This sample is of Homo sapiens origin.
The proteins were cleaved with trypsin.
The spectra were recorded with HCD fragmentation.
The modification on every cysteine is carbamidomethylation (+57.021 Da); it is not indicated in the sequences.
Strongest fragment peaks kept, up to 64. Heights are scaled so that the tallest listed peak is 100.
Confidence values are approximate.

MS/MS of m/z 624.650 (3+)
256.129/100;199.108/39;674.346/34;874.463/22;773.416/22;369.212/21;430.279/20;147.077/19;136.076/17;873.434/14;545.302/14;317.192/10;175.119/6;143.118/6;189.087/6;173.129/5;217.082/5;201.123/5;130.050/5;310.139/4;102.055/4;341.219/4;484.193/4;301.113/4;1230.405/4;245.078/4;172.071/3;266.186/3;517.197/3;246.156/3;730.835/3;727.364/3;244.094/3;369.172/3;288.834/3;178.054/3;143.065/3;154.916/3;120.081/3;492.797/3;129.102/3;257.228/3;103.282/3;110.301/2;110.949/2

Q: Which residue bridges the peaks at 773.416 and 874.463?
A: The observed gap, 101.047, agrees with the residue mass of threonine (T), 101.048.

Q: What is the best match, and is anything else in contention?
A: [Acetyl]-GVGIISEGNETVEDIAAR 0.99

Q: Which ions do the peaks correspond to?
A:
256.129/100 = b3;199.108/39 = b2;674.346/34 = y6;874.463/22 = y8;773.416/22 = y7;369.212/21 = b4;430.279/20 = y4;147.077/19 = none;136.076/17 = none;873.434/14 = none;545.302/14 = y5;317.192/10 = y3;175.119/6 = y1;143.118/6 = none;189.087/6 = internal SE-CO;173.129/5 = internal IS-CO;217.082/5 = internal SE;201.123/5 = internal IS;130.050/5 = none;310.139/4 = none;102.055/4 = immonium E;341.219/4 = a4;484.193/4 = none;301.113/4 = internal EGN;1230.405/4 = none;245.078/4 = internal ED;172.071/3 = internal GN;266.186/3 = none;517.197/3 = none;246.156/3 = y2;730.835/3 = none;727.364/3 = none;244.094/3 = internal NE;369.172/3 = none;288.834/3 = none;178.054/3 = none;143.065/3 = none;154.916/3 = none;120.081/3 = none;492.797/3 = none;129.102/3 = none;257.228/3 = none;103.282/3 = none;110.301/2 = none;110.949/2 = none

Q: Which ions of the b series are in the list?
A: b2, b3 and b4.

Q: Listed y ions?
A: y1, y2, y3, y4, y5, y6, y7 and y8.